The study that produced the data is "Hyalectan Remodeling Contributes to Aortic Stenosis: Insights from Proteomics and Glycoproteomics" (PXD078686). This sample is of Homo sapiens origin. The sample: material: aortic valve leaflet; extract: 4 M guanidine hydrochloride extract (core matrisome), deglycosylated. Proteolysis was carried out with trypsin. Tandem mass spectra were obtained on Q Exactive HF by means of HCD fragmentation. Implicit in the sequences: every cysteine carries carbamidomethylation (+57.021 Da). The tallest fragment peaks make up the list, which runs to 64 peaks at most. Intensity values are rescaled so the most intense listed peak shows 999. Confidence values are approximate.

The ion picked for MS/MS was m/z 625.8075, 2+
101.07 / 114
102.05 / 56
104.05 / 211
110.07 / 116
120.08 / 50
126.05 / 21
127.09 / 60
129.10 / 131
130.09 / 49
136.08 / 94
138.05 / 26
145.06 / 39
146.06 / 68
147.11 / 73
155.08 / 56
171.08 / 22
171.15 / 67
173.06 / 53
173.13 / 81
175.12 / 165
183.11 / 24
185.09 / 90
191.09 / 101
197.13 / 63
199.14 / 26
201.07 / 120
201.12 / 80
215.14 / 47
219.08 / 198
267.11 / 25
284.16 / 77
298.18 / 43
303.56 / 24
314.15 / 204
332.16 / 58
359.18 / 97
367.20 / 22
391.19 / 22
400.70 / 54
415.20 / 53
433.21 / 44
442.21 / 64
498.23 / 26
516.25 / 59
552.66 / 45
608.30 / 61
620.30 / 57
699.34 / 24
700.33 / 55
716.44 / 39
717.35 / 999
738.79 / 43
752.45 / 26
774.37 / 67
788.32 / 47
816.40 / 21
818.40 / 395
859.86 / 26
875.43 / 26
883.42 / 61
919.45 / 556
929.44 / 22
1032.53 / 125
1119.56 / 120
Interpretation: MSLTTPTQSER
ID confidence: 0.99
Next best: nothing close
PTMs: none
Elemental formula: C50H87N15O20S
Calculated monoisotopic mass: 1249.5973 Da
Error: +2.6 ppm
Share of listed intensity explained: 70%
Cleavages seen: 8 of 10
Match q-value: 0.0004
Protein: Versican core protein (VCAN, P13611)
Neutral mass: 1249.600 Da
Order taken from the database: T7-Q8, S9-E10
Fragment ions:
m/z 717.35: y6
m/z 919.45: y8
m/z 818.40: y7
m/z 104.05: immonium M
m/z 314.15: b3-H2O
m/z 219.08: b2
m/z 175.12: y1
m/z 1032.53: y9
m/z 201.07: b2-H2O
m/z 1119.56: y10
m/z 101.07: immonium Q
m/z 191.09: a2
m/z 359.18: y6(2+)
m/z 173.13: internal SL-CO
m/z 201.12: internal SL
m/z 197.13: internal LT-H2O
m/z 516.25: b5-H2O
m/z 332.16: b3
m/z 620.30: y5
m/z 102.05: immonium E
m/z 700.33: y6-NH3
m/z 400.70: y7-H2O(2+)
m/z 415.20: b4-H2O
m/z 215.14: internal LT
m/z 433.21: b4
m/z 699.34: y6-H2O
m/z 183.11: internal SL-H2O
m/z 929.44: b9-H2O
m/z 391.19: y3